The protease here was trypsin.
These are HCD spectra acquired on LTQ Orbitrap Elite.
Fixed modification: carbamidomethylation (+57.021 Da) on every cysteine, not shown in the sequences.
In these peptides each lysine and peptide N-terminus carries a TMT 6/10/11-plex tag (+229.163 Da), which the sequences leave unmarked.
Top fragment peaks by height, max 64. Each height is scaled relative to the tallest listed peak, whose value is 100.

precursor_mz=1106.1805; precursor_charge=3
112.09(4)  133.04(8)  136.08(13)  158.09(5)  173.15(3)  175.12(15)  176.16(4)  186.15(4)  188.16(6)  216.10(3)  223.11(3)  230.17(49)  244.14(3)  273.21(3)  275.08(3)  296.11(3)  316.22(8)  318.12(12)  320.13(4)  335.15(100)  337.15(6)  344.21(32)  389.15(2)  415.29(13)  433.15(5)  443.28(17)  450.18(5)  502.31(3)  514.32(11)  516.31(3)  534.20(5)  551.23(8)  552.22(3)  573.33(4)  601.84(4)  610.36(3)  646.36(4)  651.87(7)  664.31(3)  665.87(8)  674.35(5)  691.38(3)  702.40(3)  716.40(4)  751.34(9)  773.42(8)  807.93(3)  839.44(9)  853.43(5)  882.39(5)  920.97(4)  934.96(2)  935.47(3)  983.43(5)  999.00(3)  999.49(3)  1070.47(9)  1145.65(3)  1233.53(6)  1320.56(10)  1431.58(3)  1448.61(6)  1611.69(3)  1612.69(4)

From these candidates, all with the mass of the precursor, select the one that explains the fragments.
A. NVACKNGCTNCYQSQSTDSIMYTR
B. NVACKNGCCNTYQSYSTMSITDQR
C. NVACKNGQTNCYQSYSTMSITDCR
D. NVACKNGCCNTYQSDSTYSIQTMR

Candidate C: NVACKNGQTNCYQSYSTMSITDCR.

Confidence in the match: 0.99
Peak identities:
* 112.09 = imm(R-17)
* 133.04 = imm(C(cam))
* 136.08 = imm(Y)
* 158.09 = y1-17
* 175.12 = y1
* 216.10 = int TN
* 230.17 = cleaved tag
* 275.08 = int NC
* 316.22 = a1
* 318.12 = y2-17
* 320.13 = int STM
* 335.15 = y2
* 344.21 = b1
* 415.29 = a2
* 433.15 = y3-17
* 443.28 = b2
* 450.18 = y3
* 514.32 = b3
* 516.31 = b5^2
* 534.20 = y4-17
* 551.23 = y4
* 573.33 = b6^2
* 601.84 = b7^2
* 646.36 = a4
* 664.31 = y5
* 665.87 = b8^2
* 674.35 = b4
* 716.40 = b9^2
* 751.34 = y6
* 773.42 = b10^2
* 853.43 = b11^2
* 882.39 = y7
* 934.96 = b12^2
* 935.47 = b12^2 M+1
* 983.43 = y8
* 999.00 = b13^2
* 1070.47 = y9
* 1145.65 = b6
* 1233.53 = y10
* 1320.56 = y11
* 1448.61 = y12
* 1611.69 = y13
* 1612.69 = y13 M+1